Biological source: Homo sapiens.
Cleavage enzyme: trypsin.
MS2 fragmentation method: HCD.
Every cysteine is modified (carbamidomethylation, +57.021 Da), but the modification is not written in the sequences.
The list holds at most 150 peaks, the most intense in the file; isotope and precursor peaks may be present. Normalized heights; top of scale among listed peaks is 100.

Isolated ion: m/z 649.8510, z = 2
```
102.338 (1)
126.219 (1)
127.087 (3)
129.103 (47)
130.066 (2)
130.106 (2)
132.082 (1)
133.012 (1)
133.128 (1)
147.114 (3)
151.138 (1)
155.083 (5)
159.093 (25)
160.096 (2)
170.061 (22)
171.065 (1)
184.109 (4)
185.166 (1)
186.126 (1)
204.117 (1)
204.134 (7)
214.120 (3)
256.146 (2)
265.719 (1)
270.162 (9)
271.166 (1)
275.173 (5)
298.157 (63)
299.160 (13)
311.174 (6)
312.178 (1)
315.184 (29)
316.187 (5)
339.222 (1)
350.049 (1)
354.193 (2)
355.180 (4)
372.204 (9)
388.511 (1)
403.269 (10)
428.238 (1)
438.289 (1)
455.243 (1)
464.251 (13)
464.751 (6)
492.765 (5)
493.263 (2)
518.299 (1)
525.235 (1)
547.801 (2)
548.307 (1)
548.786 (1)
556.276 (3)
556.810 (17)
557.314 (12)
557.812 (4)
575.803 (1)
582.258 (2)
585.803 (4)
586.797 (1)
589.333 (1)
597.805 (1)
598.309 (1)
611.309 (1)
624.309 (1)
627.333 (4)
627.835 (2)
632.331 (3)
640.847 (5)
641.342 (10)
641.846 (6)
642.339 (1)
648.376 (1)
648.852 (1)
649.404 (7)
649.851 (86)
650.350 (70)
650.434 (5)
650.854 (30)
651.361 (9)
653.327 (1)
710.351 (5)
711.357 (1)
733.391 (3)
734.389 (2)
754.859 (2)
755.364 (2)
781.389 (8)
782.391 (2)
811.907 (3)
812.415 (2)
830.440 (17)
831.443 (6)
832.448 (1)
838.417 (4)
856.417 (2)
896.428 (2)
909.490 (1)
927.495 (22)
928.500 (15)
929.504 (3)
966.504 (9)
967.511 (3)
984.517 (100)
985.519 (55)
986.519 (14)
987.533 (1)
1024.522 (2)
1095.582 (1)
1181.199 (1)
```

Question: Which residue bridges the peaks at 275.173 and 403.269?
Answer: A residue mass of 128.095, that of lysine (K), matches the observed gap of 128.096.

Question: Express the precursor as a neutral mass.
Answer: The expression (m/z − 1.00728) × 2 evaluates to 1297.687 Da.

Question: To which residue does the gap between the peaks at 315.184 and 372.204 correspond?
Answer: Peak-to-peak difference 57.020; matches glycine (G), residue mass 57.021.

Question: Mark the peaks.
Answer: 147.114 y1 +K, 204.134 y2 +G, 275.173 y3 +A, 403.269 y4 +K, 518.299 y5 +D, 589.333 y6 +A, 733.391 y8 +GS, 830.440 y9 +P, 927.495 y10 +P, 464.251 y10^2+, 984.517 y11 +G, 492.765 y11^2+, 556.810 y12^2+ +K, 315.184 b2 +WK, 372.204 b3 +G, 896.428 b9, 1024.522 b10 +K, 129.103 y1-H2O, 186.126 y2-H2O, 909.490 y10-H2O, 455.243 y10-H2O^2+, 966.504 y11-H2O, 1095.582 y12-NH3, 547.801 y12-H2O^2+, 298.157 b2-NH3, 354.193 b3-H2O, 355.180 b3-NH3, 640.847 prec-H2O^2+, 641.342 prec-NH3^2+, 649.851 prec^2+, 127.087 GP-CO internal, 155.083 GP internal, 525.235 PPGSAD internal, 556.276 PGSADK internal, 159.093 W immonium, 130.106 y1-H2O isotope, 160.096 W immonium isotope, 299.160 b2-NH3 isotope, 316.187 b2 isotope, 464.751 y10^2+ isotope, 493.263 y11^2+ isotope, 548.307 y12-H2O^2+ isotope, 557.314 y12^2+ isotope, 557.812 y12^2+ 2nd isotope, 641.846 prec-NH3^2+ isotope, 650.350 prec^2+ isotope, 650.854 prec^2+ 2nd isotope, 651.361 prec^2+ 3rd isotope, 734.389 y8 isotope, 831.443 y9 isotope, 832.448 y9 2nd isotope, 928.500 y10 isotope, 929.504 y10 2nd isotope, 967.511 y11-H2O isotope, 985.519 y11 isotope, 986.519 y11 2nd isotope

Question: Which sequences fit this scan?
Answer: WKGPPGSADKAGK (0.99)